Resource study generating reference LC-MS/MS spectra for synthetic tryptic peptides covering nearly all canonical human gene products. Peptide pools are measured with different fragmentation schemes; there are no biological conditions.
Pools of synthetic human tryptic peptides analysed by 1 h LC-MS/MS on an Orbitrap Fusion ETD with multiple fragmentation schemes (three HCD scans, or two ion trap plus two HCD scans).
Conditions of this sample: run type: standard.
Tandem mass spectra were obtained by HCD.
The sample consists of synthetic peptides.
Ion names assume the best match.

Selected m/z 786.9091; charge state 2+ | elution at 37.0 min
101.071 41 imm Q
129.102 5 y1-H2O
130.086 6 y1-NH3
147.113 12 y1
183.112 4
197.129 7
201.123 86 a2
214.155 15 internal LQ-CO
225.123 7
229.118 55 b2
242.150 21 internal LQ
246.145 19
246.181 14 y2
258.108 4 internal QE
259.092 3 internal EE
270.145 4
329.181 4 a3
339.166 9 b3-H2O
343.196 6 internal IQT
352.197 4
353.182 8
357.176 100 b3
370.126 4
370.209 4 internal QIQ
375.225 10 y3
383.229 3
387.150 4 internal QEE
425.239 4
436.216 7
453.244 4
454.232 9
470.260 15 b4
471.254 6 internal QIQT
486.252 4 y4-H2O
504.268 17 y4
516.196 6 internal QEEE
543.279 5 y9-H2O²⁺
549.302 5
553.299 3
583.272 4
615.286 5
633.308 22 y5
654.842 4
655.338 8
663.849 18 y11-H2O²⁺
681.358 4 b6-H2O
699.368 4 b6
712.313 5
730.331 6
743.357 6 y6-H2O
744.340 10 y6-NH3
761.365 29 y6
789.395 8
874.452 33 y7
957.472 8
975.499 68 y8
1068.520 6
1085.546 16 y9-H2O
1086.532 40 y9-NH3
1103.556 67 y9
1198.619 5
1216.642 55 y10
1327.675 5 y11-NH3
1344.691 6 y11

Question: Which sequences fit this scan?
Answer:
- DLQIQTLQEEEVK - 0.99

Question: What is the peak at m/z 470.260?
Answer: m/z 470.260: b4, the first 4 residues (DLQI), charge 1+.

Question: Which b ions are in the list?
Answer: b2, b3, b4 and b6.

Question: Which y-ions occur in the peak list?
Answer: y1, y2, y3, y4, y5, y6, y7, y8, y9, y10 and y11.

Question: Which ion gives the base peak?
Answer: Peak m/z 357.176 -> b3: the first 3 residues (DLQ), charge 1+.